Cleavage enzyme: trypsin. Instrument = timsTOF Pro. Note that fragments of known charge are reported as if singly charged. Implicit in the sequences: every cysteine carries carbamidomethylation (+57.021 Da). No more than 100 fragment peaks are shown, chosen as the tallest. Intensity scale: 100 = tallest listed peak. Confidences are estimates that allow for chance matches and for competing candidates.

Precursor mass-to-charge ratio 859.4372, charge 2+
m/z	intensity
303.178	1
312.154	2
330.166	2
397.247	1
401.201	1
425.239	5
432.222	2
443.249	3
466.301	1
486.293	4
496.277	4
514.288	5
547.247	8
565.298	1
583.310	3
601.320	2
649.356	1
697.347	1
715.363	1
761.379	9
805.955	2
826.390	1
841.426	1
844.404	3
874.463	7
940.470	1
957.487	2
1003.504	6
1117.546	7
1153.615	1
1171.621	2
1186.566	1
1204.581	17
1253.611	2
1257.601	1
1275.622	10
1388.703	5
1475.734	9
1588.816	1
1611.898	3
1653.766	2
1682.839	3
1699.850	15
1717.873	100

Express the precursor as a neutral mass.
1716.860 Da = 2 × (m/z − 1.00728).

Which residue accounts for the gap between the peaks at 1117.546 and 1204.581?
A residue mass of 87.032, that of serine (S), matches the observed gap of 87.035.

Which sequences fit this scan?
ELSLASNELK(hib)DEGAR (good, 90%)

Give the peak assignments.
y3+ +GAR	303.178
y4+ +E	432.222
y5+ +D	547.247
y6+ +K(hib)	761.379
y7+ +L	874.463
y8+ +E	1003.504
y9+ +N	1117.546
y10+ +S	1204.581
y11+ +A	1275.622
y12+ +L	1388.703
y13+ +S	1475.734
y14+ +L	1588.816
b3+ +ELS	330.166
b4+ +L	443.249
b5+ +A	514.288
b6+ +S	601.320
b7+ +N	715.363
b8+ +E	844.404
b9+ +L	957.487
b10+ +K(hib)	1171.621
y10-H2O+	1186.566
y11-H2O+	1257.601
b3-H2O+	312.154
b4-H2O+	425.239
b5-H2O+	496.277
b6-H2O+	583.310
b7-H2O+	697.347
b8-H2O+	826.390
b9-NH3+	940.470
b10-H2O+	1153.615
a5+	486.293

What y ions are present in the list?
y3, y4, y5, y6, y7, y8, y9, y10, y11, y12, y13 and y14.

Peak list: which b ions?
b3, b4, b5, b6, b7, b8, b9 and b10.

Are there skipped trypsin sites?
Missed sites: 0.